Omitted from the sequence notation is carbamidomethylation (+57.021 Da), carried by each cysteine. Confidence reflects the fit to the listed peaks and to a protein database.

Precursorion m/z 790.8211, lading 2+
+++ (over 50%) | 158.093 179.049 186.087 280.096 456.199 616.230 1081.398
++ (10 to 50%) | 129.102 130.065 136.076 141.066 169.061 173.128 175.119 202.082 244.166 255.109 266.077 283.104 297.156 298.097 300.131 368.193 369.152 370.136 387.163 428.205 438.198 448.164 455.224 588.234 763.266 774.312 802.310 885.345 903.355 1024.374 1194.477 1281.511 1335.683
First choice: NANSLGGGFHCWTC
Estimated probability: 0.99
Elemental formula: C66H93N21O21S2 | Calculated mass: 1579.6296 Da | Precursor mass error: -1.3 ppm | Matched intensity: 58% | Source protein: Glycine amidinotransferase, mitochondrial (GATM, P50440) | Residues: 397-410 | Precursor neutral mass: 1579.628 Da | Residues the ladder does not order: N1-A2, G7-F9, H10-W12
Peak identities: 158.093 = a_2 | 169.061 = b_2-NH3 | 179.049 = y_1 | 186.087 = b_2 | 202.082 = NS internal | 280.096 = y_2 | 283.104 = b_3-NH3 | 298.097 = HC internal | 300.131 = b_3 | 369.152 = b_4-H2O | 370.136 = b_4-NH3 | 387.163 = b_4 | 448.164 = y_3-H2O | 763.266 = y_5 | 1024.374 = y_8 | 1081.398 = y_9 | 1194.477 = y_10 | 1281.511 = y_11

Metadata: The analysed material came from Homo sapiens. Recorded for this sample: clinical group: histologically normal; time: fetal; material: liver; extract: basic reversed-phase peptide fractionation; method: basic reversed-phase fractionation, LTQ Orbitrap Elite; fraction: 11. Fragmentation was done with HCD.